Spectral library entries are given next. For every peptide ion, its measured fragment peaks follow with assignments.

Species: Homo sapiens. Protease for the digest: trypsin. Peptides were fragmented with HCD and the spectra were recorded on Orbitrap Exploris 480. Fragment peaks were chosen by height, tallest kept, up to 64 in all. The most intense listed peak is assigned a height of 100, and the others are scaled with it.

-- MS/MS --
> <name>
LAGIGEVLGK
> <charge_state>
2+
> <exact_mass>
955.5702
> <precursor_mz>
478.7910
772.453 : 100 (y8); 120.080 : 70; 602.348 : 65 (y6); 157.133 : 56 (a2); 843.490 : 49 (y9)
185.128 : 46 (b2); 661.346 : 32; 267.148 : 27; 242.149 : 23 (b3); 317.217 : 20 (y3)
143.118 : 18 (GI-CO internal); 660.344 : 17; 545.306 : 16; 562.277 : 14; 129.102 : 13 (y1-H2O)
561.277 : 12; 204.134 : 12 (y2); 327.238 : 11; 456.252 : 10; 416.287 : 10 (y4)
708.363 : 10; 295.143 : 9; 541.312 : 9; 715.430 : 9 (y7); 400.270 : 8
286.139 : 8 (GEV internal); 183.148 : 8; 808.416 : 7; 432.215 : 7; 815.456 : 7
456.770 : 7; 136.075 : 7; 814.449 : 6; 701.396 : 6; 527.284 : 6
175.119 : 6; 630.363 : 5; 211.144 : 5; 457.263 : 5; 742.484 : 5
697.280 : 5; 147.112 : 5 (y1); 227.679 : 5; 569.327 : 5; 171.113 : 5 (GI internal)
200.637 : 5; 216.097 : 4; 408.225 : 4; 407.723 : 4; 303.177 : 4
357.175 : 4 (GIGE internal); 333.194 : 4; 187.144 : 4; 640.364 : 4 (b7); 233.163 : 4
911.534 : 4; 427.238 : 3; 389.180 : 3; 200.139 : 3; 407.217 : 3
716.419 : 3; 658.374 : 3; 120.091 : 3; 809.408 : 3
Probability: 99%

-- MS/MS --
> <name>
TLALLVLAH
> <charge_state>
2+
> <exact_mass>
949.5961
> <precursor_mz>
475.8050
187.143 : 100 (a2); 215.139 : 38 (b2); 156.077 : 21 (y1); 736.472 : 21 (y7); 286.176 : 19 (b3)
552.345 : 15 (y5); 439.265 : 14 (y4); 227.665 : 12; 665.438 : 11 (y6); 623.294 : 10
227.114 : 10 (y2); 737.372 : 10; 510.361 : 9; 340.200 : 9 (y3); 397.279 : 9 (ALLV internal)
736.351 : 8; 227.690 : 7; 508.261 : 7; 298.215 : 7 (LAL internal); 772.487 : 6
157.133 : 6; 311.096 : 5
Probability: 99%

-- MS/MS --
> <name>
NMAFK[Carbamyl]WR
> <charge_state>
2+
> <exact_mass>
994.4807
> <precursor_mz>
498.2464
750.403 : 100 (y5); 170.092 : 65; 120.080 : 62 (F immonium); 679.362 : 53 (y4); 147.113 : 40
129.101 : 40; 246.089 : 38 (b2); 218.095 : 38 (a2); 555.290 : 38; 707.397 : 33
764.428 : 32; 701.342 : 26; 684.350 : 25; 891.432 : 25; 636.358 : 22
694.411 : 21; 175.118 : 20 (y1); 173.128 : 18; 662.338 : 17 (y4-NH3); 130.086 : 17
432.247 : 17; 733.379 : 17 (y5-NH3); 110.071 : 17; 317.127 : 16 (b3); 294.182 : 15
203.102 : 15; 361.198 : 15 (y2); 755.394 : 14; 683.349 : 12; 708.383 : 12
136.076 : 12; 201.124 : 12; 435.269 : 12; 548.274 : 11; 319.159 : 11
227.685 : 11; 471.194 : 10; 327.130 : 10; 848.420 : 10; 658.307 : 10
532.299 : 10 (y3); 677.326 : 10; 477.238 : 10; 127.086 : 9; 129.065 : 9
300.100 : 9 (b3-NH3); 547.274 : 9; 472.204 : 9; 676.319 : 9; 768.423 : 8
314.170 : 8; 649.407 : 8; 171.148 : 8; 489.256 : 8; 155.959 : 8
Probability: 90%

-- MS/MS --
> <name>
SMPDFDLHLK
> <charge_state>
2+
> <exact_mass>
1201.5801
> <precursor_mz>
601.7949
492.759 : 100 (y8++); 984.510 : 60 (y8); 191.084 : 41 (a2); 143.081 : 40; 887.458 : 28 (y7)
772.432 : 23 (y6); 213.086 : 14 (PD internal); 725.321 : 14 (PDFDLH internal); 474.244 : 12; 838.406 : 12
243.133 : 12; 219.079 : 9 (b2); 959.503 : 9; 510.336 : 9 (y4); 860.428 : 8
747.348 : 8; 136.075 : 8; 397.255 : 7 (y3); 625.368 : 7 (y5); 850.426 : 6
475.181 : 6 (PDFD internal); 147.112 : 6 (y1); 746.349 : 6; 185.091 : 5 (PD-CO internal); 483.756 : 5 (y8-H2O++)
215.137 : 5; 810.413 : 5; 260.195 : 4 (y2); 251.100 : 4; 342.200 : 4
859.435 : 4; 201.122 : 4 (DL-CO internal); 617.304 : 4; 120.080 : 4 (F immonium); 776.424 : 3
129.102 : 3 (y1-H2O); 363.166 : 3; 958.504 : 3; 1088.550 : 3; 110.071 : 3 (H immonium)
328.184 : 3; 279.096 : 3; 626.339 : 3; 251.149 : 3 (LH internal); 697.327 : 3
966.501 : 3 (y8-H2O); 229.117 : 3 (DL internal); 809.413 : 3; 130.086 : 3 (y1-NH3); 504.222 : 2
919.491 : 2; 856.410 : 2; 588.262 : 2 (PDFDL internal); 560.296 : 2; 360.152 : 2 (PDF internal)
185.163 : 2; 881.428 : 2; 364.235 : 2 (LHL internal); 632.339 : 2; 741.352 : 2
631.349 : 2; 437.249 : 2; 227.673 : 2; 558.282 : 2 (y9++)
Probability: 99%